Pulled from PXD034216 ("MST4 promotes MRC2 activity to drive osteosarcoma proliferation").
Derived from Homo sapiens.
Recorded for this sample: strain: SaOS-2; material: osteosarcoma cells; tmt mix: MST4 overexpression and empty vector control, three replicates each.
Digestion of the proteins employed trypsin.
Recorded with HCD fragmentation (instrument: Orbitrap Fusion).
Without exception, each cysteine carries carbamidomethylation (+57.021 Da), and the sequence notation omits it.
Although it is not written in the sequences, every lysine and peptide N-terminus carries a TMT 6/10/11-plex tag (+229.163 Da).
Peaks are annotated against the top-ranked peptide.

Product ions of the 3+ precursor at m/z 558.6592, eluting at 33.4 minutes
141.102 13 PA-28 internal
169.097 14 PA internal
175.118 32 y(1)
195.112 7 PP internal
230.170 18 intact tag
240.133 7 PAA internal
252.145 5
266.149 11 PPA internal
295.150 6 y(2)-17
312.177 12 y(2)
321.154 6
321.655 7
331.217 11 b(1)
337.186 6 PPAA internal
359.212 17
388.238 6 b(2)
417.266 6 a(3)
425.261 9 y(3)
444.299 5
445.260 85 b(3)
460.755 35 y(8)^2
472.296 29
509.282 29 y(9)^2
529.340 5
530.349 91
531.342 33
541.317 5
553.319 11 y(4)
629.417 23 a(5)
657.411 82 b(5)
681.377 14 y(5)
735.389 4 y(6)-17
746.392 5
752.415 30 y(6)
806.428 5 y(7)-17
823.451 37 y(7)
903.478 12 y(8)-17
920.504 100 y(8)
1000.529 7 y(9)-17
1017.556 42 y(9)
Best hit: TGGIVPPAAQQLHR (confidence 0.99)
Chemical formula: C71[13C]4H125N22[15N]O20
Mass error: -1.1 ppm
Bond coverage: 12 of 13
Source protein: tRNA N6-adenosine threonylcarbamoyltransferase, mitochondrial (OSGEPL1, Q9H4B0)
Protein's organism: Homo sapiens
Order taken from the database: I4-V5